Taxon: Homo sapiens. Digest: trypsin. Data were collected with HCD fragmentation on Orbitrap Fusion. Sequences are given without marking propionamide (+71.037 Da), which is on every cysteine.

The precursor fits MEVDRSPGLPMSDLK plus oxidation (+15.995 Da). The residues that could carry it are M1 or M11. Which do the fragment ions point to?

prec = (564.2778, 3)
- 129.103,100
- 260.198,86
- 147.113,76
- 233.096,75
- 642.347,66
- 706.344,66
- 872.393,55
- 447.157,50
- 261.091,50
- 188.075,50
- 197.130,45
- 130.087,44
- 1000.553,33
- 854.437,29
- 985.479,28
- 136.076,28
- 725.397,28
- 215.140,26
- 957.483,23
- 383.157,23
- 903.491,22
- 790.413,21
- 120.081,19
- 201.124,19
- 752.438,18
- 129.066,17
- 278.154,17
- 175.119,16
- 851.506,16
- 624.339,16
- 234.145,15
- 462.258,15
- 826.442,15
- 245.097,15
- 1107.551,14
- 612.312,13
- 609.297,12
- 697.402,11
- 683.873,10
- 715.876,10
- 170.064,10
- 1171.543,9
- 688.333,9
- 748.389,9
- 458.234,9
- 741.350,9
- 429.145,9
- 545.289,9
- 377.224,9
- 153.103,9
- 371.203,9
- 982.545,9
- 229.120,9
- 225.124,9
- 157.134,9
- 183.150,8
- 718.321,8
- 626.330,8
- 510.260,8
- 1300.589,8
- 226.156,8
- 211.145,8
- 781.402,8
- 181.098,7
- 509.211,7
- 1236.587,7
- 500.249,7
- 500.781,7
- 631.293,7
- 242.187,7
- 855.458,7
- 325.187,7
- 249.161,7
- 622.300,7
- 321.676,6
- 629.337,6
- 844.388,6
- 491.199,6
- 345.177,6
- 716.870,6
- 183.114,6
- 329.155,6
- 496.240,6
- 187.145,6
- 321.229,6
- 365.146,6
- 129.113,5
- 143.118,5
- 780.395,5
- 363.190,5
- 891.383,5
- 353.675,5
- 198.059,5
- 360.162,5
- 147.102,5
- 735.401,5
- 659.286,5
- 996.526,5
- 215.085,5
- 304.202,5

ion(s): b2 at 261.091, y6 at 706.344 and b8 at 872.393 | fits: M11 | does not fit: M1. The peptide is MEVDRSPGLPM[Oxidation]SDLK; the site is M11.

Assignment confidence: near certain, 99%
Fragment matches: 129.103 -> y1-H2O; 129.113 -> imm(R); 130.087 -> y1-NH3; 147.113 -> y1; 233.096 -> a2; 242.187 -> y2-H2O; 260.198 -> y2; 261.091 -> b2; 321.676 -> y6-CH4SO^2; 353.675 -> y6^2; 360.162 -> b3; 371.203 -> VDR internal; 447.157 -> PM[Oxidation]SD internal; 458.234 -> VDRS internal; 462.258 -> y4; 500.249 -> EVDR internal; 609.297 -> y5; 631.293 -> b5; 642.347 -> y6-CH4SO; 683.873 -> y13-CH4SO^2; 688.333 -> y6-H2O; 706.344 -> y6; 715.876 -> y13^2; 718.321 -> b6; 748.389 -> y14-CH4SO^2; 780.395 -> y14^2; 872.393 -> b8; 957.483 -> a9; 985.479 -> b9